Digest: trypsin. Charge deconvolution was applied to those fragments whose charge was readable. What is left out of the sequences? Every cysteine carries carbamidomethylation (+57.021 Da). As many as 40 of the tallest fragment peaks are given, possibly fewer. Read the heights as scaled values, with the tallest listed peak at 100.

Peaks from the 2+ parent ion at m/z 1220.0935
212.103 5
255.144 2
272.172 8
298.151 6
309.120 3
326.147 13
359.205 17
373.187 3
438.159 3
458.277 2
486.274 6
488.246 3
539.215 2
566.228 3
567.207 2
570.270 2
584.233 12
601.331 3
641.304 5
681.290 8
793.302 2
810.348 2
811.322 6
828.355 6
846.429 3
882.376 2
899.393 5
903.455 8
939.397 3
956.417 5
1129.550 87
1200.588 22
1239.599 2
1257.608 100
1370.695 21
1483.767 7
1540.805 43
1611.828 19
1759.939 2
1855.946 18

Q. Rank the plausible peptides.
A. (ac)-SEPNNPFAGLIGAPEGSSAIESPR
Match confidence: very high, 99%

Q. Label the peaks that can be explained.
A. 212.103 = PN internal, 255.144 = y2-NH3, 272.172 = y2, 326.147 = PNN internal, 359.205 = y3, 373.187 = PFAG internal, 486.274 = PFAGL internal, 488.246 = y4, 566.228 = b5-H2O, 567.207 = b5-NH3, 570.270 = PNNPF internal, 584.233 = b5, 601.331 = y5, 641.304 = PNNPFA internal, 681.290 = b6, 810.348 = b7-H2O, 811.322 = b7-NH3, 828.355 = b7, 846.429 = y8, 882.376 = b8-NH3, 899.393 = b8, 903.455 = y9, 939.397 = b9-NH3, 956.417 = b9, 1129.550 = y11, 1200.588 = y12, 1239.599 = b12, 1257.608 = y13, 1370.695 = y14, 1483.767 = y15, 1540.805 = y16, 1611.828 = y17, 1855.946 = y19